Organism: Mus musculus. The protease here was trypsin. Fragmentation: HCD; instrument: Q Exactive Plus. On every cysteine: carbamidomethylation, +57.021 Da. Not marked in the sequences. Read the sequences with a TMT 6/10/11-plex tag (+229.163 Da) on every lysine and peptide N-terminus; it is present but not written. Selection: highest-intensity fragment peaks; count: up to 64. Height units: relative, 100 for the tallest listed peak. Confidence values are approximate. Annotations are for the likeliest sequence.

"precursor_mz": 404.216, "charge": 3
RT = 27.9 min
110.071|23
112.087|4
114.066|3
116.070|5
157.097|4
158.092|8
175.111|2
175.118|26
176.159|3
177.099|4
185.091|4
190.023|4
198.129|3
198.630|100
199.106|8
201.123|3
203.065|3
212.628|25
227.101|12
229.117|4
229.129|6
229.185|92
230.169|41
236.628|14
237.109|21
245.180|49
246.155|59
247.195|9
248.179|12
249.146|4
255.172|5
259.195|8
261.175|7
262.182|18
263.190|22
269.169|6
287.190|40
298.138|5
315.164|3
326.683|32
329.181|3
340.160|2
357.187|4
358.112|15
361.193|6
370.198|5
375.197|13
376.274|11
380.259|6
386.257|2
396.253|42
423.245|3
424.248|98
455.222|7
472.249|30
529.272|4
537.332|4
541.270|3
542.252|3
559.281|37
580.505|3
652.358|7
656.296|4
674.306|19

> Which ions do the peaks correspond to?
[(175.118, "y1 +R"), (246.155, "y2 +A"), (375.197, "y3 +E"), (472.249, "y4 +P"), (236.628, "y4++"), (559.281, "y5 +S"), (674.306, "y6 +D"), (287.190, "b1 +G"), (424.248, "b2 +H"), (212.628, "b2++"), (537.332, "b3 +L"), (269.169, "b3++"), (652.358, "b4 +D"), (326.683, "b4++"), (370.198, "b5++ +S"), (158.092, "y1-NH3"), (229.129, "y2-NH3"), (357.187, "y3-H2O"), (455.222, "y4-NH3"), (541.270, "y5-H2O"), (542.252, "y5-NH3"), (656.296, "y6-H2O"), (361.193, "b5-H2O++"), (259.195, "a1"), (396.253, "a2"), (157.097, "int. SP-CO"), (185.091, "int. SP"), (199.106, "int. PE-CO"), (201.123, "int. LD-CO"), (203.065, "int. DS"), (227.101, "int. PE"), (229.117, "int. LD"), (298.138, "int. PEA"), (110.071, "imm. H"), (112.087, "imm. R-NH3"), (230.169, "tag ion")]

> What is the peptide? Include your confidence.
GHLDSPEAR 0.99

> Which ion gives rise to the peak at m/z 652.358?
m/z 652.358 is labelled b4, which refers to the first 4 residues (GHLD), charge 1+.

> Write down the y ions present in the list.
y1, y2, y3, y4, y5 and y6.

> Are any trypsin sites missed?
No missed sites.